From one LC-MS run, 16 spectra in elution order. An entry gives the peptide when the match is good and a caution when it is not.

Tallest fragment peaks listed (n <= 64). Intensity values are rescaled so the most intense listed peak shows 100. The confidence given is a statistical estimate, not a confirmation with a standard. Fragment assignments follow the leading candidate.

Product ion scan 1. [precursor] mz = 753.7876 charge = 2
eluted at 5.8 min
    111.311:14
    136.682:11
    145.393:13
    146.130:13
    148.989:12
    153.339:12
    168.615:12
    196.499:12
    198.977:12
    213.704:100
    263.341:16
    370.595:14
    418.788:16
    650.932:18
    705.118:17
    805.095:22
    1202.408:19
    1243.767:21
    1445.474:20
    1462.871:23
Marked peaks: none
Interpretation: not identified

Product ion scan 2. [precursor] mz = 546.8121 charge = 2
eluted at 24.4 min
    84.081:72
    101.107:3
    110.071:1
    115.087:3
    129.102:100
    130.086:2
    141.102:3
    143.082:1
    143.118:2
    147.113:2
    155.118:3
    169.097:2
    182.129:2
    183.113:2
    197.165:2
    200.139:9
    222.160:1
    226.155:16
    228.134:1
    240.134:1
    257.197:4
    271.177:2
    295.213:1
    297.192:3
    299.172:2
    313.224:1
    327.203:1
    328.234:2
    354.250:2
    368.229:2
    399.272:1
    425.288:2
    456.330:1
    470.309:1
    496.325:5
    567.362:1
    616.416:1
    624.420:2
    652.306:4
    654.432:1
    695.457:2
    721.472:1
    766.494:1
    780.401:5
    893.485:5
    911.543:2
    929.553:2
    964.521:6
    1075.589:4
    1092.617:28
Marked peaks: y(5)+ 652.306, y(6)+ +K 780.401, y(7)+ +I 893.485, y(8)+ +A 964.521, b(2)+ +KA 200.139, b(3)+ +I 313.224, b(8)+ 911.543, b(2)-H2O+ 182.129, b(2)-NH3+ 183.113, b(3)-H2O+ 295.213, a(1)+ 101.107, precursor+ 1092.617, immonium K-NH3 84.081
Interpretation: KAIKARNEY
How sure: 0.90
Monoisotopic mass: 1091.6087 Da
Mass error: +0.8 ppm
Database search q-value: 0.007
Residues the ladder does not order: A5-E8

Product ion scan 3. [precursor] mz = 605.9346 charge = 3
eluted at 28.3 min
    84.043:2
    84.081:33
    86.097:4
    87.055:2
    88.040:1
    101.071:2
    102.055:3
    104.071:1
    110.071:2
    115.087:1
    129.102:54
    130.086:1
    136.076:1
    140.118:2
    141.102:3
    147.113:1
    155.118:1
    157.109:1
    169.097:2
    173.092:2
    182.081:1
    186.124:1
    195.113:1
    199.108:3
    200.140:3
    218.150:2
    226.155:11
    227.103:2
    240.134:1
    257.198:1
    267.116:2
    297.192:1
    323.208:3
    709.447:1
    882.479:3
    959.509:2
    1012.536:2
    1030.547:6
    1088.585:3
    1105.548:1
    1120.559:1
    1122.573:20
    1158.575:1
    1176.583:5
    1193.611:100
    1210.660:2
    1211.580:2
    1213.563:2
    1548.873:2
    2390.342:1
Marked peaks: none
Interpretation: no peptide assigned

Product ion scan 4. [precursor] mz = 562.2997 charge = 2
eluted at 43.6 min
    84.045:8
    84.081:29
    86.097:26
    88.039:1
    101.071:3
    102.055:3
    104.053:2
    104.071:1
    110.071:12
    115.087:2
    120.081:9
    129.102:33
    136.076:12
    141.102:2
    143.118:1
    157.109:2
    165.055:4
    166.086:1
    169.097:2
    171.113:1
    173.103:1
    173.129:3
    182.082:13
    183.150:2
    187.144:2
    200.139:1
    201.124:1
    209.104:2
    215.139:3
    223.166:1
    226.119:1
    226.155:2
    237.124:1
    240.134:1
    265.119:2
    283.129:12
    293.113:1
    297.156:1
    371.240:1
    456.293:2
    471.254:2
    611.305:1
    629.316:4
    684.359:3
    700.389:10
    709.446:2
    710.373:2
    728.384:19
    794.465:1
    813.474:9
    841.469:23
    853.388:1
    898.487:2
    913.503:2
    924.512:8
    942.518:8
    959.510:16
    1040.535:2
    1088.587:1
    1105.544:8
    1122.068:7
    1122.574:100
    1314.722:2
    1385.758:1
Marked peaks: y(1)+ +Y 182.082, y(2)+ +T 283.129, b(2)+ +HA 209.104, b(5)+ +RYT 629.316, b(6)+ +V 728.384, b(7)+ +L 841.469, b(8)+ +T 942.518, y(2)-H2O+ 265.119, b(5)-H2O+ 611.305, b(6)-H2O+ 710.373, b(8)-H2O+ 924.512, a(6)+ 700.389, a(7)+ 813.474, immonium L/I 86.097, immonium H 110.071, immonium Y 136.076
Interpretation: HARYTVLTY
How sure: 0.95
Monoisotopic mass: 1122.5822 Da
Mass error: +2.4 ppm
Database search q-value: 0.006
From protein: Proteasome activator complex subunit 4 (PSME4, Q14997)
Residues the ladder does not order: H1-A2, R3-T5

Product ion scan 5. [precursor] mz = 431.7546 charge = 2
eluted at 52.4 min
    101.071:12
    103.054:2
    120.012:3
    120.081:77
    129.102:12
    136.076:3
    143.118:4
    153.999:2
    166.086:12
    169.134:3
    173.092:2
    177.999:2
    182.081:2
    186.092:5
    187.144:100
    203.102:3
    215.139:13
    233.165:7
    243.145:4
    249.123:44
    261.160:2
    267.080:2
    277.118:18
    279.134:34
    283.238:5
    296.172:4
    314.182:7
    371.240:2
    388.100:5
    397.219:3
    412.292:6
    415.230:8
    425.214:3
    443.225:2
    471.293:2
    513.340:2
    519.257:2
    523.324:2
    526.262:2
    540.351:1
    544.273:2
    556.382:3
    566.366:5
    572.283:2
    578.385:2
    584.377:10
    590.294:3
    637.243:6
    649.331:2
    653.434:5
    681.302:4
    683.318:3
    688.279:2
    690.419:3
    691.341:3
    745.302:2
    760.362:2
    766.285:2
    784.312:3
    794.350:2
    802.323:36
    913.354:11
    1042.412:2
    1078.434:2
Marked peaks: y(1)+ +Y 182.081, y(2)+ +P 279.134, y(6)+ 690.419, b(2)+ +AT 173.092, b(5)+ +KLG 471.293, b(6)+ +I 584.377, b(6)-H2O+ 566.366, a(6)+ 556.382, immonium Y 136.076
Interpretation: ATKLGIPY
How sure: 0.65

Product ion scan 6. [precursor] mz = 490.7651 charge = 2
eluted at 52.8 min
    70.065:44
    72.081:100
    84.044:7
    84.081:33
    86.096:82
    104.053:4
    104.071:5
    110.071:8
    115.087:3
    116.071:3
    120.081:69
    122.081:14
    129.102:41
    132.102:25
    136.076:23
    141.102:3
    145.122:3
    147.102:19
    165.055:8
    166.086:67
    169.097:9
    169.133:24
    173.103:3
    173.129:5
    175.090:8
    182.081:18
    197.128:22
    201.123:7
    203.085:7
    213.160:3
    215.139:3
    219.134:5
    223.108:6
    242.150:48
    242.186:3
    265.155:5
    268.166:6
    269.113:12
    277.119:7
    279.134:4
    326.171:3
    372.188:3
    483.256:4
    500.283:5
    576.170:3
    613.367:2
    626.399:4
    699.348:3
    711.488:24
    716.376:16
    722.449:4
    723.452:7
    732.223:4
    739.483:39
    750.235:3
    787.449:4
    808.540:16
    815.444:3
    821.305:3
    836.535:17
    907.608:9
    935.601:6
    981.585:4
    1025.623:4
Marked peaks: none
Interpretation: unknown

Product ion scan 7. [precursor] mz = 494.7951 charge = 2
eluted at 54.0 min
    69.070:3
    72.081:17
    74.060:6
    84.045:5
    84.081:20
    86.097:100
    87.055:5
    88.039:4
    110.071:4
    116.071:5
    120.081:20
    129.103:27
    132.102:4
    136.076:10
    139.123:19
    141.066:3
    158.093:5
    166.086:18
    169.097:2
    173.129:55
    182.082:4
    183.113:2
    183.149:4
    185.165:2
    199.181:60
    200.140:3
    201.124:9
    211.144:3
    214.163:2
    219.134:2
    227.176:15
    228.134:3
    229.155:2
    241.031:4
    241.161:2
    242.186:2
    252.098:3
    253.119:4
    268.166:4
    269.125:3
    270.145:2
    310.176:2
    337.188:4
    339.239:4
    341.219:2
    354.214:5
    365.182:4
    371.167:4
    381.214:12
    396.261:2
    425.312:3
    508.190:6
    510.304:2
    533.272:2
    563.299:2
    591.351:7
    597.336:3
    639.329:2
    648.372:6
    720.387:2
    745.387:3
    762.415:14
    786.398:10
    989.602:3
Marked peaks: y(1)+ +F 166.086, y(2)+ +S 253.119, y(3)+ +K 381.214, y(5)+ +PI 591.351, y(6)+ +G 648.372, y(7)+ +N 762.415, b(2)+ +II 227.176, b(3)+ +N 341.219, y(7)-NH3+ 745.387, a(2)+ 199.181, internal PI-CO 183.149, internal IN-CO 200.140, internal PI 211.144, internal IN 228.134, internal IK 242.186, internal GPI 268.166, internal NGP 269.125, internal PIK 339.239, internal GPIK 396.261, immonium K-NH3 84.081, immonium L/I 86.097, immonium N 87.055, immonium F 120.081
Interpretation: IINGPIKSF
How sure: 0.95
Monoisotopic mass: 987.5753 Da
Mass error: +0.3 ppm
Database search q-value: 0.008
From protein: AMP deaminase 2 (AMPD2, Q01433)
Residues the ladder does not order: P5-I6

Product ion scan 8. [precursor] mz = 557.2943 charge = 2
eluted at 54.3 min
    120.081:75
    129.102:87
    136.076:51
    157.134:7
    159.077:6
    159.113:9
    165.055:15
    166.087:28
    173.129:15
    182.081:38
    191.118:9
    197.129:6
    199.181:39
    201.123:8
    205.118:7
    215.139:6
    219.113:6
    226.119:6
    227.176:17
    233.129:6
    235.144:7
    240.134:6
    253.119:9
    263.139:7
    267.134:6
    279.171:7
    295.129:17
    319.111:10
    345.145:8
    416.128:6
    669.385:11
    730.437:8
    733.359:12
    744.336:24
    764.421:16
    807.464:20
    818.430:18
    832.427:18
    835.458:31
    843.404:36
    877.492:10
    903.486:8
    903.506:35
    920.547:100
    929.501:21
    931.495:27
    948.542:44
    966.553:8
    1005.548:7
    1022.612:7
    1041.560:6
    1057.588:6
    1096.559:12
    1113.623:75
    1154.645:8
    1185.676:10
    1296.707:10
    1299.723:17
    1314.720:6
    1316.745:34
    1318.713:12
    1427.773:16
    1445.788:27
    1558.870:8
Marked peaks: none
Interpretation: unassigned

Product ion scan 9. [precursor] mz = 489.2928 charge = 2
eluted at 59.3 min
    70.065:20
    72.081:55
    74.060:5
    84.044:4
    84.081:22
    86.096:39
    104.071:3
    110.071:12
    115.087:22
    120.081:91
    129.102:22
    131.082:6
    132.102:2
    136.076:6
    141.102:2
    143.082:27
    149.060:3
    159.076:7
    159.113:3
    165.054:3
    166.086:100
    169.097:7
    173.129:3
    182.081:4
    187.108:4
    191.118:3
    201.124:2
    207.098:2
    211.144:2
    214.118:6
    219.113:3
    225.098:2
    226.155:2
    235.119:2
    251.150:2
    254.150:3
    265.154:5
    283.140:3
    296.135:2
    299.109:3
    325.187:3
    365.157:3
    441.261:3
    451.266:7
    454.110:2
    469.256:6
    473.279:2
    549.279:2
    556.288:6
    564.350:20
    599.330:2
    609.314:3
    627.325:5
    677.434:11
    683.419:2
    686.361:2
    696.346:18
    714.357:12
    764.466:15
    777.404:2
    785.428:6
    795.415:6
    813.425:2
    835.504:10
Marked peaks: y(1)+ +L 132.102, y(3)+ +RY 451.266, y(4)+ +L 564.350, y(5)+ +I 677.434, y(6)+ +S 764.466, b(2)+ +VN 214.118, b(6)+ 683.419, b(3)-H2O+ 283.140, immonium V 72.081, immonium L/I 86.096, immonium Y 136.076
Interpretation: VNSILRYL
How sure: 0.98
Monoisotopic mass: 976.5706 Da
Mass error: +0.5 ppm
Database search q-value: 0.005
From protein: Bifunctional glutamate/proline--tRNA ligase (EPRS1, P07814)
Residues the ladder does not order: V1-N2

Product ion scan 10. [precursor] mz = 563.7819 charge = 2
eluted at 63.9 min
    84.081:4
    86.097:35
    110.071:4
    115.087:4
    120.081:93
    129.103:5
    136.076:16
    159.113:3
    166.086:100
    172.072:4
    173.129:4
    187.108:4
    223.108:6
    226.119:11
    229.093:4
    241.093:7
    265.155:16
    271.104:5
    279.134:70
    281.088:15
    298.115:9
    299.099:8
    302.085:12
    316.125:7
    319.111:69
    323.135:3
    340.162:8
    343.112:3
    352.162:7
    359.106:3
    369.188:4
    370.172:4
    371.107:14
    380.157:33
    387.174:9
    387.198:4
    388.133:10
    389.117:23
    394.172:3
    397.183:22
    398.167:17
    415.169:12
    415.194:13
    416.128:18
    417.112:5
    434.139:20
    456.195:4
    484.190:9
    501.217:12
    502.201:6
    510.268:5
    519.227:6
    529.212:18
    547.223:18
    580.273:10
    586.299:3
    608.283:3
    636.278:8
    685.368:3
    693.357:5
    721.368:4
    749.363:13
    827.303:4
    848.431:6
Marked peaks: none
Interpretation: no peptide assigned

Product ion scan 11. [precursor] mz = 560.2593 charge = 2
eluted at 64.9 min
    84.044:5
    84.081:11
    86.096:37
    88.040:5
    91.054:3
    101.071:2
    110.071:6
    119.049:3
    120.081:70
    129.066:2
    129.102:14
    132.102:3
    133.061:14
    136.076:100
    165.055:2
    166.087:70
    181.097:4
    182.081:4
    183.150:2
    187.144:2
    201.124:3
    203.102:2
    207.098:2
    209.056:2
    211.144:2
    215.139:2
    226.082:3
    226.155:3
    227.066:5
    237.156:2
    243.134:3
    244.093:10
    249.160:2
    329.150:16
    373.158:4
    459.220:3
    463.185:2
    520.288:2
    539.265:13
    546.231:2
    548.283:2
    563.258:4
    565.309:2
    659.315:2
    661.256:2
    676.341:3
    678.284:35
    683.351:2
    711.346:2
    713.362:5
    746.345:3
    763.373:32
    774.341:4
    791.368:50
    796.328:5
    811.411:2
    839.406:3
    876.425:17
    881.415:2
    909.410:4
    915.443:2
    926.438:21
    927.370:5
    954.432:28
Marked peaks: y(1)+ +F 166.087, y(2)+ +Y 329.150, y(5)+ +RDL 713.362, y(6)+ +Y 876.425, b(2)+ +DQ 244.093, b(4)+ +YR 563.258, b(5)+ +D 678.284, b(6)+ +L 791.368, b(7)+ +Y 954.432, b(2)-H2O+ 226.082, b(2)-NH3+ 227.066, b(4)-NH3+ 546.231, b(5)-NH3+ 661.256, b(6)-NH3+ 774.341, a(1)+ 88.040, a(6)+ 763.373, a(7)+ 926.438, internal YRDL 548.283, immonium Q-NH3 84.044, immonium L/I 86.096, immonium Q 101.071, immonium F 120.081, immonium Y 136.076
Interpretation: DQYRDLYF
How sure: 0.95
Monoisotopic mass: 1118.5033 Da
Mass error: +0.7 ppm
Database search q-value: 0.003
From protein: F-actin-capping protein subunit beta (CAPZB, P47756)
Residues the ladder does not order: D1-Q2

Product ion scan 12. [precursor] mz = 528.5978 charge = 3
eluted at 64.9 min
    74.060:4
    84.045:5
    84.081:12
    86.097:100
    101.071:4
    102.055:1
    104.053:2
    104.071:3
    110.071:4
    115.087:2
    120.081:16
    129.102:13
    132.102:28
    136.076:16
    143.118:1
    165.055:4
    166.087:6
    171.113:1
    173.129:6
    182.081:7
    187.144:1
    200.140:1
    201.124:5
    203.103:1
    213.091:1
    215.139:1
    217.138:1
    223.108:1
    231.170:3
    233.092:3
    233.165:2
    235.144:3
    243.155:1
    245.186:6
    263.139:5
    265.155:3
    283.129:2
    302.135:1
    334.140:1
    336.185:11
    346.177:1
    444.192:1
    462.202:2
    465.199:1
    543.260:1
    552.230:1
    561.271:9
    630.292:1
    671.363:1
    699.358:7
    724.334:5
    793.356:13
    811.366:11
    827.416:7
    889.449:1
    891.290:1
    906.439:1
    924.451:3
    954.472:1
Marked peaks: none
Interpretation: no reliable match
Some peaks fit a peptide that may have been co-isolated: KMSDVYSIL [z=2] - y(1)+ 132.102, y(2)+ 245.186, b(4)+ 462.202, b(5)+ 561.271, b(6)+ 724.334, b(7)+ 811.366, b(8)+ 924.451

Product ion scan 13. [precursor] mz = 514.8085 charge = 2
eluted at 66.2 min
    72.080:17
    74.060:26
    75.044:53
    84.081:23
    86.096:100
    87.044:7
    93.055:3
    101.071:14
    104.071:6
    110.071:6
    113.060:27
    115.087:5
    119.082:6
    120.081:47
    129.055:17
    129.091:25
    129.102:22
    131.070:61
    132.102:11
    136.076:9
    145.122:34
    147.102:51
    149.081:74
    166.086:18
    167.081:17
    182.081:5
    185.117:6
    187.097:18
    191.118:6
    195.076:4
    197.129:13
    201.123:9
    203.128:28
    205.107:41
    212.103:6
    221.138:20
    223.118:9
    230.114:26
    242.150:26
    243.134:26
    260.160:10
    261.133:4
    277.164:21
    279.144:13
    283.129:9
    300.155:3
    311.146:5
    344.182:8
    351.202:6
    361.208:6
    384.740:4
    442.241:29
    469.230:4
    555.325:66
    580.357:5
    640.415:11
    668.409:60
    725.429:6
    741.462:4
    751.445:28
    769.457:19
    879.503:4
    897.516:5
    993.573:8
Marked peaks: y(1)+ +L 132.102, y(2)+ +Q 260.160, y(3)+ +T 361.208, b(4)+ 442.241, b(5)+ +I 555.325, b(6)+ +L 668.409, b(7)+ +T 769.457, b(8)+ +Q 897.516, y(2)-H2O+ 242.150, y(2)-NH3+ 243.134, y(3)-NH3+ 344.182, b(7)-H2O+ 751.445, b(8)-H2O+ 879.503, a(6)+ 640.415, a(7)+ 741.462, internal ADI 300.155, immonium V 72.080, immonium T 74.060, immonium L/I 86.096, immonium Q 101.071
Interpretation: RVADILTQL
How sure: 0.95
Monoisotopic mass: 1027.6026 Da
Mass error: -0.1 ppm
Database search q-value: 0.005
From protein: Apoptosis inhibitor 5 (API5, Q9BZZ5)
Residues the ladder does not order: R1-D4

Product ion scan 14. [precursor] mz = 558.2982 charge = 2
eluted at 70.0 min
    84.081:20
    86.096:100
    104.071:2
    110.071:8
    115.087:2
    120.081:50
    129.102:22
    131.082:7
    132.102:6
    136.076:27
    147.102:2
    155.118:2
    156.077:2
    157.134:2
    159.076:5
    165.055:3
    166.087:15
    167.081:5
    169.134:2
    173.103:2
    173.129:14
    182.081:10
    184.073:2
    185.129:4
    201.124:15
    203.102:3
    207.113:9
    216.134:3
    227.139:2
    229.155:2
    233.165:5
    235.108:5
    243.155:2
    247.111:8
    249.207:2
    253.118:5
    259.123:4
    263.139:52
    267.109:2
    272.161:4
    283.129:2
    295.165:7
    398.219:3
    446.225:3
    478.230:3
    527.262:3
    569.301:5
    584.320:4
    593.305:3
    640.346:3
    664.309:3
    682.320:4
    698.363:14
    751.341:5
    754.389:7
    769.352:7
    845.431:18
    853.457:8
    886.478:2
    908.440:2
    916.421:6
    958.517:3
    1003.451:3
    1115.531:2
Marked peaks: y(1)+ +F 166.087, y(2)+ +P 263.139, b(3)+ +FLH 398.219, b(4)+ +E 527.262, b(5)+ +L 640.346, b(6)+ +N 754.389, b(7)+ +V 853.457, a(2)+ 233.165, internal HE 267.109, immonium L/I 86.096, immonium H 110.071, immonium F 120.081
Interpretation: FLHELNVPF
How sure: 0.90
Monoisotopic mass: 1114.5811 Da
Mass error: +0.6 ppm
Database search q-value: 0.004
From protein: N-acetylneuraminate-9-phosphate synthase (NANS, Q9NR45)
Residues the ladder does not order: F1-H3
Further peaks fit a co-eluting peptide: LSFSKDWSF [z=2] - b(2)+ 201.124, y(2)+ 253.118, y(5)+ 682.320, y(6)+ 769.352, y(7)+ 916.421, y(8)+ 1003.451

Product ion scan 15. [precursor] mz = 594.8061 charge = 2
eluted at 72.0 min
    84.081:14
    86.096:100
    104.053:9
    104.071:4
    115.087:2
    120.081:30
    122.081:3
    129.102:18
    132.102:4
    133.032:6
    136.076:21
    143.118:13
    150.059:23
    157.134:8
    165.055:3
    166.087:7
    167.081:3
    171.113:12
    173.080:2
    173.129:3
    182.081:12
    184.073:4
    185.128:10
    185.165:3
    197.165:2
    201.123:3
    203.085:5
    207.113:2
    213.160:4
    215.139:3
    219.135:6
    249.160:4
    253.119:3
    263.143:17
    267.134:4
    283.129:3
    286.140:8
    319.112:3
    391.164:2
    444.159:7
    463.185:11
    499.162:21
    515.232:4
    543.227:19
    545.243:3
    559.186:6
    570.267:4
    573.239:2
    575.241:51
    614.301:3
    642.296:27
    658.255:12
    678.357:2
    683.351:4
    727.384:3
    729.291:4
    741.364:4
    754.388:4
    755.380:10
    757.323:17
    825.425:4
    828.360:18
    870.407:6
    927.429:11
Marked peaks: none
Interpretation: none found

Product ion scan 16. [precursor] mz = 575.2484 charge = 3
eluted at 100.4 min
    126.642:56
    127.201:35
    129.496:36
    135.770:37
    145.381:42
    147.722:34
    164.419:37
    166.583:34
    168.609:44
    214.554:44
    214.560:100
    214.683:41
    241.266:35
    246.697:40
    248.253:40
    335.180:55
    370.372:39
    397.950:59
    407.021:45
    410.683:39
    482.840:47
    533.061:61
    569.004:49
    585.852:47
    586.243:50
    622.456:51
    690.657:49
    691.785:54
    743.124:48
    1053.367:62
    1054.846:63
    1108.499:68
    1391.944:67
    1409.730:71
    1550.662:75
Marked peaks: none
Interpretation: unknown

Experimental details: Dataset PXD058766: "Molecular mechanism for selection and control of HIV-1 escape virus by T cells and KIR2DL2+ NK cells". The study covers Homo sapiens and Human immunodeficiency virus 1. The study examines how HLA-C*12:02-restricted CD8+ T cells select an HIV-1 Pol escape mutant (PolV472A) and how KIR2DL2+ NK cells recognise cells infected with it. HLA class I immunopeptidomes were profiled from CD4.221-C*12:02 cells infected with wild-type NL4-3 or the PolV472A mutant virus, each sample split into odd and even HPLC fraction pools. HLA class I-peptide complexes immunoprecipitated with W6/32 from infected cells, acid-eluted, RP-HPLC pre-fractionated into odd/even pools; nanoLC C18 60 min gradient, Q Exactive HF-X DDA, HCD. Sample conditions: strain: CD4.221-C*12:02; material: B lymphoblastoid cells; treatment: HIV-1 NL4-3 PolV472A infection; genotype: virus Pol V472A mutant; time: 3 days post infection; extract: HLA class I peptides (W6/32 immunoprecipitation); fraction: even fraction pool. Undigested sample; no protease applied.